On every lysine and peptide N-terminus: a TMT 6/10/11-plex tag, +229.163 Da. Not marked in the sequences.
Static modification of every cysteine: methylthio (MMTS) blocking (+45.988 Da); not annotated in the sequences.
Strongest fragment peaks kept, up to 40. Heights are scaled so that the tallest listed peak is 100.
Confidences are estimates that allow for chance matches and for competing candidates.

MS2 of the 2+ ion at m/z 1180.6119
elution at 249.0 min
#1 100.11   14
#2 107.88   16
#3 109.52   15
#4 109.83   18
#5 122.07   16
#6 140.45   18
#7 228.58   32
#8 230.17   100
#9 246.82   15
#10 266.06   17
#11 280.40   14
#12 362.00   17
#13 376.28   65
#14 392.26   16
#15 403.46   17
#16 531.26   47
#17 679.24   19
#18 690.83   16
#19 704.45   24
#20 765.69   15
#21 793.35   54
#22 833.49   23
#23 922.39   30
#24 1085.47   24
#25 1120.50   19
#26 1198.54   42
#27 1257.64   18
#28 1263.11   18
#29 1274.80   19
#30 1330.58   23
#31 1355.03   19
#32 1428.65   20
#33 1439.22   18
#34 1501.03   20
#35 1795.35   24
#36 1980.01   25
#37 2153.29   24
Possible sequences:
- ADDFDEYLMVVENTIK (almost certain, 99%)
Mods: only the fixed ones
Precursor mass error: +2.9 ppm
Share of listed intensity explained: 46%
Ion assignments: 230.17: cleaved tag, 376.28: y1, 531.26: b3, 704.45: y4, 793.35: b5, 833.49: y5, 922.39: b6, 1085.47: b7, 1198.54: b8, 1428.65: b10

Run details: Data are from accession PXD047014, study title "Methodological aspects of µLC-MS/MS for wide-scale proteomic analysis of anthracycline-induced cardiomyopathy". The sample analysed here came from Oryctolagus cuniculus. Recorded for this sample: strain: New Zealand White; material: left ventricular myocardium; tmt channels: daunorubicin-treated and saline control, 3 animals each. Peptides were produced with trypsin as the protease. MS instrument: Q Exactive | fragmentation: HCD.